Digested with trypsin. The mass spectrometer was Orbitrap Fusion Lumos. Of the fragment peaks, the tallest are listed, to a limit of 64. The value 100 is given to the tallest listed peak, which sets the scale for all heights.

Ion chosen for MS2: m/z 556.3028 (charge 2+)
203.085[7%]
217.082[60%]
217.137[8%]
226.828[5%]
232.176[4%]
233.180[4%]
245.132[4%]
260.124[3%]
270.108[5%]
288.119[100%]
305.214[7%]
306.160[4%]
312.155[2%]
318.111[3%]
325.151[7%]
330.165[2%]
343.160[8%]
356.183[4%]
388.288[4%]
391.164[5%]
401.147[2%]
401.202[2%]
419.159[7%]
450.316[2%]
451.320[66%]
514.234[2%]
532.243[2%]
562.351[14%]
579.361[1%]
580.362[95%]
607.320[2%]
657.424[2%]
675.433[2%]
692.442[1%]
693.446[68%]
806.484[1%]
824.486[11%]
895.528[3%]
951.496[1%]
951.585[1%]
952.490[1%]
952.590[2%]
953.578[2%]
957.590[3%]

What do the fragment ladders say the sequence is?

In neutral form, the 2+ precursor at m/z 556.3028 has a mass of 1110.591 Da.

Stepping through the y ions from the C-terminus, beginning from water plus a proton (19.018):
y1 451.320: +432.302 = K(+304.21)
y2 580.362: +129.042 = E
y3 693.446: +113.084 = L/I
y4 824.486: +131.040 = M
y5 895.528: +71.042 = A
From the last y ion to the whole peptide (MH+): 216.07 = a gap (could be D + T, or E + S, in either order)

b-ion ladder, read starting at the N-terminus, from a single proton (1.007):
b2 217.082: +216.075 = a gap (could be D + T, or E + S, in either order)
b3 288.119: +71.037 = A
b4 419.159: +131.040 = M
b5 532.243: +113.084 = L/I
Interval from the last b ion to the full peptide (MH+ less H2O): 561.34 = a gap (could be E + K(+304.21), in either order)

What the steps support is <gap 216.075>AMLEK(+304.21); they leave the rest open. Read L as L or I.

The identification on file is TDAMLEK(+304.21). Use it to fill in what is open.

216.075 Da is TD, whose residues add up to 216.075.
Peptide mass: 1110.592 Da (calculated).

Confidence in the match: 0.98
What each peak is:
203.085  AM internal
217.082  b(2)
217.137  ML-CO internal
245.132  ML internal
260.124  a(3)
270.108  b(3)-H2O
288.119  b(3)
305.214  whole tag
318.111  DAM internal
391.164  a(4)
401.147  b(4)-H2O
419.159  b(4)
451.320  y(1)
514.234  b(5)-H2O
532.243  b(5)
562.351  y(2)-H2O
580.362  y(2)
675.433  y(3)-H2O
693.446  y(3)
824.486  y(4)
895.528  y(5)